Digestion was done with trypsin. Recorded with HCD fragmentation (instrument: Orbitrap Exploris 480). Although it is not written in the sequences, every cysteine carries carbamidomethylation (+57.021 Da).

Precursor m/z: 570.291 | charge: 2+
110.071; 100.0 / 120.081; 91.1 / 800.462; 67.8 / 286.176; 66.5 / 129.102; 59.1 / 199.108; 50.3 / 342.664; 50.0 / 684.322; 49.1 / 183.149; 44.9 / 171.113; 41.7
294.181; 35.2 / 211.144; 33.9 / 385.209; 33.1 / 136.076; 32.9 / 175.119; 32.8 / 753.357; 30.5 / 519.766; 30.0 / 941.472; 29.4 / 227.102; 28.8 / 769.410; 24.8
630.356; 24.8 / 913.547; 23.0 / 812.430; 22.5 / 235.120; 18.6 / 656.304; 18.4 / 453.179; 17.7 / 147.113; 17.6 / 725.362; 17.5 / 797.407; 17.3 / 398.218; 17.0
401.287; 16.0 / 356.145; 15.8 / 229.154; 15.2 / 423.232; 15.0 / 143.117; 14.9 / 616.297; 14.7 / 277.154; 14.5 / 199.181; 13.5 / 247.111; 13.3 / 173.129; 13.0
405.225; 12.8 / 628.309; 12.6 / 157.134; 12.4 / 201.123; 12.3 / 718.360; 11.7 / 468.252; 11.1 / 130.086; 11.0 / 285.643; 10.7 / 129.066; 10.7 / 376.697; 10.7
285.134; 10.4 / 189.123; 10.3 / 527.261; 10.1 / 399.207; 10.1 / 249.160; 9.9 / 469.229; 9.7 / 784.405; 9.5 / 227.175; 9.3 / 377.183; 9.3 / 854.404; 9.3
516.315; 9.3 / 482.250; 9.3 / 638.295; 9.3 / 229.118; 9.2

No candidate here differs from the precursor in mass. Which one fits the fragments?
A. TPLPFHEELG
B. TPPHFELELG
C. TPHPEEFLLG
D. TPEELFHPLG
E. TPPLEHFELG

Answer: D
Match counts for b and y ions: 4 for A, 4 for B, 4 for C, 8 for D and 4 for E.

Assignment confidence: confident
Peak identities:
110.071: imm H
120.081: imm F
171.113: a2
189.123: y2
199.108: b2
286.176: y3
356.145: int(PEE)
398.218: int(LFH)
405.225: y4-H2O
423.232: y4
469.229: int(PEEL)
519.766: y9^2+
527.261: int(ELFH)
616.297: int(PEELF)
753.357: int(PEELFH)
812.430: y7
854.404: b7
941.472: y8